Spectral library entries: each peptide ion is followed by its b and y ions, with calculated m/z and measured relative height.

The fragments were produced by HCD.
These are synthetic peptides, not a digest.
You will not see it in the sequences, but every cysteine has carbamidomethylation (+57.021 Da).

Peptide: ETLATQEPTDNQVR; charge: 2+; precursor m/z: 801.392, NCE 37
175.119; 210 [y1]
231.098; 130 [b2]
274.187; 40 [y2]
344.182; 90 [b3]
402.246; 30 [y3]
415.219; 70 [b4]
516.289; 380 [y4]
631.316; 60 [y5]
732.363; 50 [y6]
829.416; 999 [y7]
958.459; 260 [y8]
1086.517; 130 [y9]
1187.565; 260 [y10]
1258.602; 140 [y11]
1371.686; 30 [y12]

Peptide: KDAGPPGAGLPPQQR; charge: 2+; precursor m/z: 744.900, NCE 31
175.119; 120 [y1]
244.129; 110 [b2]
303.178; 50 [y2]
315.166; 40 [b3]
372.188; 50 [b4]
469.241; 60 [b5]
528.289; 110 [y4]
559.309; 809 [y11²⁺]
587.820; 50 [y12²⁺]
623.339; 250 [y13²⁺]
625.342; 999 [y5]
680.852; 40 [y14²⁺]
694.352; 50 [b8]
738.426; 40 [y6]
795.447; 300 [y7]
864.457; 480 [b10]
866.484; 120 [y8]
923.506; 150 [y9]
1020.559; 529 [y10]
1117.611; 340 [y11]
1174.633; 200 [y12]
1245.670; 190 [y13]
1360.697; 60 [y14]

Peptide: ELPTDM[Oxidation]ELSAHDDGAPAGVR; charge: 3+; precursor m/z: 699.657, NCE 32
175.119; 290 [y1]
243.134; 258 [b2]
250.153; 97 [y5²⁺]
331.209; 64 [y3]
497.739; 483 [y10²⁺]
499.299; 676 [y5]
533.257; 97 [y11²⁺]
576.773; 258 [y12²⁺]
627.357; 548 [y7]
633.315; 290 [y13²⁺]
697.837; 258 [y14²⁺]
703.297; 97 [b6]
742.384; 483 [y8]
771.354; 354 [y15²⁺]
828.868; 644 [y16²⁺]
857.411; 709 [y9]
879.392; 934 [y17²⁺]
927.918; 999 [y18²⁺]
994.470; 354 [y10]
1065.507; 290 [y11]
1152.539; 451 [y12]
1265.623; 64 [y13]